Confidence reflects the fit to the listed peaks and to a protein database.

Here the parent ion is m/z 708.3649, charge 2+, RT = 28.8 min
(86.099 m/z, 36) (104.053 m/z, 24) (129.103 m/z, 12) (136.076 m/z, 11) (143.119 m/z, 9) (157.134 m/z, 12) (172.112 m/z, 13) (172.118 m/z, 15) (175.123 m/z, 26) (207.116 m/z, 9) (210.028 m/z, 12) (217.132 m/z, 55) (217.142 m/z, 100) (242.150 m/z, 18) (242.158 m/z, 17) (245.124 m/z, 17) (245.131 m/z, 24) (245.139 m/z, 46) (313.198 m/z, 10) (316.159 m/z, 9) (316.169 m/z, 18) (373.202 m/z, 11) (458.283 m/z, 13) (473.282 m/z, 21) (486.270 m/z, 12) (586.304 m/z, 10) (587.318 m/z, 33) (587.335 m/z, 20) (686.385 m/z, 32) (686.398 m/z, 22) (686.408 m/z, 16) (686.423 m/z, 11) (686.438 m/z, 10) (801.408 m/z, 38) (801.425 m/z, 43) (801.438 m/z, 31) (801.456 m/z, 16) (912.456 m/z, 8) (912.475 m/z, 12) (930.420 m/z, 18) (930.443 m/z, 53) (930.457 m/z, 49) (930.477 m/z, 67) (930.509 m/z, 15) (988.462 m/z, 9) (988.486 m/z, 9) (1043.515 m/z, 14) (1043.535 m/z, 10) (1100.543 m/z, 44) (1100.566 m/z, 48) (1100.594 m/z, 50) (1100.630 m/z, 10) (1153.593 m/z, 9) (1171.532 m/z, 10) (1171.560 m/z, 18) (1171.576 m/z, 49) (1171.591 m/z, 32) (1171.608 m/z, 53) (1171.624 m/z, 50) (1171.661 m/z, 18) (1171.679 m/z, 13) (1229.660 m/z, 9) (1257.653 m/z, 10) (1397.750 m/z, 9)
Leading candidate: MLAGLEDVNGGAIR
Est. probability: 0.99
Modified residues: none
Formula: C59H102N18O20S
Monoisotopic mass: 1414.7238 Da
Cleavages seen: 8 of 13
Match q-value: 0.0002
Measured neutral mass: 1414.715 Da
Fragment annotation:
86.10 imm(L/I)
104.05 imm(M)
242.15 internal LAG
245.13 b2
316.17 b3
473.28 y5
486.27 b5
586.30 y12++
587.32 y6
686.40 y7
801.43 y8
912.46 y9-H2O
930.46 y9
1043.54 y10
1100.57 y11
1153.59 y12-H2O
1171.61 y12

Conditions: organism=Streptomyces globisporus. Sample details: material: mycelium; setting: rhizosphere isolate of wild medicinal plants; medium: ISP-4 broth; time: 3 days growth; extract: intracellular proteins, tryptic digest. Proteins were subjected to digestion with trypsin. Recorded on TripleTOF 5600.